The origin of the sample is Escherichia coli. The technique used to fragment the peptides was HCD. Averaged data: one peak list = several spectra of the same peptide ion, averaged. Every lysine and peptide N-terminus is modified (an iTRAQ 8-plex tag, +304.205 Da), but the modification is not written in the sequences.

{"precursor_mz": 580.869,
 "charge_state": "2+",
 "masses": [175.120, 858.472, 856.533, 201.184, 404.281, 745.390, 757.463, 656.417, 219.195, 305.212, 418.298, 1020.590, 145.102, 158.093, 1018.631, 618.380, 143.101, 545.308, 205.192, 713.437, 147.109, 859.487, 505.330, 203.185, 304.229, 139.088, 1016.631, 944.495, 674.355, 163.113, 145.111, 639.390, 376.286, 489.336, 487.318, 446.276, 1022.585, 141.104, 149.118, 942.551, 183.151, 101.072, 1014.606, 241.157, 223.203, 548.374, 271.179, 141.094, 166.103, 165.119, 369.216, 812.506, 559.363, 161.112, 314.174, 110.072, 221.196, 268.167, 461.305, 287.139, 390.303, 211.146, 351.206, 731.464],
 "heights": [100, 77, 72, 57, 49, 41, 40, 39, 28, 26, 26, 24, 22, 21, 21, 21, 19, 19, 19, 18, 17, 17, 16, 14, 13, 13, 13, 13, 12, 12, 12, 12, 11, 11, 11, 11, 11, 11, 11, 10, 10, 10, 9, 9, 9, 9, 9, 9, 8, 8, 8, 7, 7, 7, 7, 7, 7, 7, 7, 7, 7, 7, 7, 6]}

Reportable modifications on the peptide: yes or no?
No, there is none to report.

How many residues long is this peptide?
Its length is 8 residues.

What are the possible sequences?
VTPLGTLR
Conf.: high

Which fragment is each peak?
y1-NH3 158.093
y1 175.120
int. PLG 268.167
y2-NH3 271.179
whole tag 305.212
int. TPLG 369.216
a1 376.286
b1 404.281
y4 446.276
b2-H2O 487.318
b2 505.330
y5 559.363
y6-NH3 639.390
y6 656.417
y7 757.463

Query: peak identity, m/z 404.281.
The ion at m/z 404.281 is b1, corresponding to the first residue (V), charge 1+.